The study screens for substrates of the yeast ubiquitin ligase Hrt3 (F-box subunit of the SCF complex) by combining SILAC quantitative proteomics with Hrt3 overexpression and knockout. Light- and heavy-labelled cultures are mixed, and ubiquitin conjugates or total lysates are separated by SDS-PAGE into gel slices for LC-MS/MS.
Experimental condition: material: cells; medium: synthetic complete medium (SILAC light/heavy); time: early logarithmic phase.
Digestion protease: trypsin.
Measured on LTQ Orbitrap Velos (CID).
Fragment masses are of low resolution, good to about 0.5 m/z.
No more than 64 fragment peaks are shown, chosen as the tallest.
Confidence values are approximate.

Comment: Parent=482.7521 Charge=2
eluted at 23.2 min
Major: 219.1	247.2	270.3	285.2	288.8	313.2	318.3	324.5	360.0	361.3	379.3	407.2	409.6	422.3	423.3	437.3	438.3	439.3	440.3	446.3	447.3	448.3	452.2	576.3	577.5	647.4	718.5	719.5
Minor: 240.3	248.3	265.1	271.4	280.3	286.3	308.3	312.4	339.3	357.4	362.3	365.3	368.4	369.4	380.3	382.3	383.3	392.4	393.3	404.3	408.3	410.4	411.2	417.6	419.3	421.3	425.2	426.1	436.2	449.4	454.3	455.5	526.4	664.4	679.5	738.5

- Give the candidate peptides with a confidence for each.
  1. FVAAHYTR (high)

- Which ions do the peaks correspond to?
  439.3 -> y3, 576.3 -> y4, 288.8 -> y4²⁺, 647.4 -> y5, 718.5 -> y6, 360.0 -> y6²⁺, 247.2 -> b2, 318.3 -> b3, 526.4 -> b5, 422.3 -> y3-NH3, 219.1 -> a2, 440.3 -> y3 13C, 577.5 -> y4 13C, 719.5 -> y6 13C

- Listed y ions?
  y3, y4, y5 and y6.

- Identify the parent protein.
  Protein DIA1 (DIA1, P54005), residues 246 to 253.